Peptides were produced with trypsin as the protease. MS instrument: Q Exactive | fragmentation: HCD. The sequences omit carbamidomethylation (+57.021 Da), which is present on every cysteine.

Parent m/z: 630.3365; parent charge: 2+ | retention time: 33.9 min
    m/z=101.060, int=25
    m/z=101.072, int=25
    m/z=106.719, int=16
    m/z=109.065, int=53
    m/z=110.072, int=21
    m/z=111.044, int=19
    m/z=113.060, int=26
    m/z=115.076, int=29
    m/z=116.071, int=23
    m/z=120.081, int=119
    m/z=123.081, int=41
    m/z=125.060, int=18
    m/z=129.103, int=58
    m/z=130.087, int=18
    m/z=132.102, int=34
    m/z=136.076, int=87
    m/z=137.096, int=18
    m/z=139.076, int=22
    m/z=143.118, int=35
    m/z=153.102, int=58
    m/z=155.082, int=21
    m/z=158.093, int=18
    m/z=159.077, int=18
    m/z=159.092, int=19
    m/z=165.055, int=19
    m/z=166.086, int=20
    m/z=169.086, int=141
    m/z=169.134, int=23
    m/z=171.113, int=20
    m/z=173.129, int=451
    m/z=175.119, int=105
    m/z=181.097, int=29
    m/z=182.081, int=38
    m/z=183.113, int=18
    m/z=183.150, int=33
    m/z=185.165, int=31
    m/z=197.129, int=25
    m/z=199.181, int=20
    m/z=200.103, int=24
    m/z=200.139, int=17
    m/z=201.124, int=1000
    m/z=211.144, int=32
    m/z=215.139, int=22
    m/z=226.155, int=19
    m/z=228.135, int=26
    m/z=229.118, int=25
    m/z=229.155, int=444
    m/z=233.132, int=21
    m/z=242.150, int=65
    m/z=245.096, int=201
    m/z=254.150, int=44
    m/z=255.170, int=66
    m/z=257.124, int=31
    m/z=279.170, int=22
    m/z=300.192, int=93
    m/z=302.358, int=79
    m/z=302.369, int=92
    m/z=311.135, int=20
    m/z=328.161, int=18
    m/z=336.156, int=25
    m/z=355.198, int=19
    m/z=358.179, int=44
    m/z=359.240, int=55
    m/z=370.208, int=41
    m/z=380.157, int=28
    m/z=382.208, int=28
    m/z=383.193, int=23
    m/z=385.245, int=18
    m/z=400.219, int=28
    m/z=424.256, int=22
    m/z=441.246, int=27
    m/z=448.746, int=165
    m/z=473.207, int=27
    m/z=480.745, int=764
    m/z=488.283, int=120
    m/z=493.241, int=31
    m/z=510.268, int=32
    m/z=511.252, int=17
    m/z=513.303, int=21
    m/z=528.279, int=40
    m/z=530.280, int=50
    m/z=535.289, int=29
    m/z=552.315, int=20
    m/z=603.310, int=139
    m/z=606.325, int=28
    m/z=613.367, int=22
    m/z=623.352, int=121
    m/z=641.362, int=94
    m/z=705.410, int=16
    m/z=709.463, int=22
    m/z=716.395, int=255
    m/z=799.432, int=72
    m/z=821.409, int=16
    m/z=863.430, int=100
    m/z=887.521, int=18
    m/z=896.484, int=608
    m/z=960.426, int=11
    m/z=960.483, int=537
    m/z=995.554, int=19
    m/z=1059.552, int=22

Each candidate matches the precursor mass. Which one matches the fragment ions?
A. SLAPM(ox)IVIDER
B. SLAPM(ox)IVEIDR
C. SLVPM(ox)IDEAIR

(C)
Matching b and y ions: 4 for A, 4 for B and 12 for C.

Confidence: very high
Peak assignments:
mz,ion
175.119,y(1) +R
359.240,y(3) +AI
488.283,y(4) +E
603.310,y(5) +D
716.395,y(6) +I
863.430,y(7) +M(ox)
960.483,y(8) +P
480.745,y(8)++
1059.552,y(9) +V
530.280,y(9)++
201.124,b(2) +SL
300.192,b(3) +V
158.093,y(1)-NH3
799.432,y(7)-CH4SO
896.484,y(8)-CH4SO
448.746,y(8)-CH4SO++
995.554,y(9)-CH4SO
183.113,b(2)-H2O
173.129,a(2)
169.134,int VP-CO
197.129,int VP
229.118,int ID
245.096,int PM(ox)
358.179,int PM(ox)I
473.207,int PM(ox)ID